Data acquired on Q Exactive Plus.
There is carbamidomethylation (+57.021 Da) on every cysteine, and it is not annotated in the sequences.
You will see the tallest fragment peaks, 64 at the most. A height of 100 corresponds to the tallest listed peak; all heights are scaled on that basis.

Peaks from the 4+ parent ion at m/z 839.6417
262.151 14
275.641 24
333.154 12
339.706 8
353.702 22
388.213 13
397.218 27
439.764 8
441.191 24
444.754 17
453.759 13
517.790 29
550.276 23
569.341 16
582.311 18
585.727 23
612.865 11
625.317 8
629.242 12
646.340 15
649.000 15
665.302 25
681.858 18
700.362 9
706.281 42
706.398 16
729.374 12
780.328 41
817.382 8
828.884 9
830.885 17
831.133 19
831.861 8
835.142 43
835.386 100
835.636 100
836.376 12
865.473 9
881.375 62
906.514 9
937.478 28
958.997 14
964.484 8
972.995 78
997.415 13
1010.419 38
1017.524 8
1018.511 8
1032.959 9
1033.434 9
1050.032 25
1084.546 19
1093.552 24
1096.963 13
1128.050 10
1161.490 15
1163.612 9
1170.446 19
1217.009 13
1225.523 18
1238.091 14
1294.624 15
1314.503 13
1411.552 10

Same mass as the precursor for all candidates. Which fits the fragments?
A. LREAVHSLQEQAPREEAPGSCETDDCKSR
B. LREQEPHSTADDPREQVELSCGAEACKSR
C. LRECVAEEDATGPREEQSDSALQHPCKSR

The answer is A. Tally of matched b and y ions: 39 for A, 3 for B and 5 for C.

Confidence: 0.99
Ion assignments: {"y2": 262.15, "y4 2+": 275.64, "y5 2+": 333.15, "b6 2+": 353.70, "b7-H2O 2+": 388.21, "b7 2+": 397.22, "y7 2+": 441.19, "b8-H2O 2+": 444.75, "b8 2+": 453.76, "b9 2+": 517.79, "y4": 550.28, "b5": 569.34, "b10 2+": 582.31, "y9 2+": 585.73, "b16 3+": 625.32, "y10 2+": 629.24, "b11 2+": 646.34, "b17 3+": 649.00, "y5": 665.30, "b12 2+": 681.86, "b19 3+": 700.36, "y12 2+": 706.28, "b6": 706.40, "b20 3+": 729.37, "y6": 780.33, "prec-H2O 4+": 835.14, "prec-NH3 4+": 835.39, "prec-NH3 4+ M+1": 835.64, "y7": 881.38, "b8": 906.51, "b16 2+": 937.48, "b17-NH3 2+": 964.48, "b17 2+": 973.00, "y17 2+": 997.42, "y8": 1010.42, "b19 2+": 1050.03, "b20-H2O 2+": 1084.55, "b20 2+": 1093.55, "y19 2+": 1096.96, "y20 2+": 1161.49, "b10": 1163.61, "y9": 1170.45, "y21-NH3 2+": 1217.01, "y21 2+": 1225.52, "b22 2+": 1238.09, "y11": 1314.50, "y12": 1411.55}